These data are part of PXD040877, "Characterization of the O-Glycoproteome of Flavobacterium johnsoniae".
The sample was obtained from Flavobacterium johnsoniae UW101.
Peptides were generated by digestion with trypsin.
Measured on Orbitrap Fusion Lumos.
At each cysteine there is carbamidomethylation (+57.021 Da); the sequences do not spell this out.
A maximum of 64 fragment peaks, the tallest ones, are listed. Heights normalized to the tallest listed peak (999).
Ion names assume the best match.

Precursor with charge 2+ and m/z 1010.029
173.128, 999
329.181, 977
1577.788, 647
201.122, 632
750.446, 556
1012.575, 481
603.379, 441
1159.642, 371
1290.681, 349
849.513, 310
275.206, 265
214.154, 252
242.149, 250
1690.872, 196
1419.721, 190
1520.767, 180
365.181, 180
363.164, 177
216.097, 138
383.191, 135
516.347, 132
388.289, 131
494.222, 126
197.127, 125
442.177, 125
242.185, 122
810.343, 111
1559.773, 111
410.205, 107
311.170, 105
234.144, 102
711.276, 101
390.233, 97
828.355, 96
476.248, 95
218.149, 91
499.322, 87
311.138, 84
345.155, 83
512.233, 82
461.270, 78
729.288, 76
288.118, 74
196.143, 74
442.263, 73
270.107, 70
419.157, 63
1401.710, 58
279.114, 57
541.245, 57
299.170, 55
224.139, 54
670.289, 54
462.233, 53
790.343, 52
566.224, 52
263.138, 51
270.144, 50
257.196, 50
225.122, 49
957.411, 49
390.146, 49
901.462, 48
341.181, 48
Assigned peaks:
ion	m/z
a2	173.13
b3	329.18
y13	1577.79
b2	201.12
y6	750.45
y8	1012.58
y5	603.38
y9	1159.64
y10	1290.68
y7	849.51
y2	275.21
int LQ-CO	214.15
int LQ	242.15
y14	1690.87
y11	1419.72
y12	1520.77
int FSQ	363.16
int SQ	216.10
y4	516.35
y3	388.29
int MFY	442.18
int IK	242.19
y13-H2O	1559.77
int FYV	410.21
b3-H2O	311.17
int FSQI	476.25
y4-NH3	499.32
int FY	311.14
int FSQ-H2O	345.16
int GTE	288.12
b4	442.26
int GTE-H2O	270.11
int GTEM	419.16
y11-H2O	1401.71
int MF	279.11
int MFYV	541.25
int QIG	299.17
int VFSQ	462.23
int YV	263.14
y2-H2O	257.20
y15-NH3^2	901.46
Top hit: SLQIGTEMFYVFSQIKK
Est. probability: 0.99
Molecular formula: C94H147N21O26S | Monoisotopic mass: 2018.0547 Da | Matched intensity: 83% | Bonds covered: 14 of 16 | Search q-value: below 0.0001 | Precursor neutral mass: 2018.043 Da | Order taken from the database: S1-L2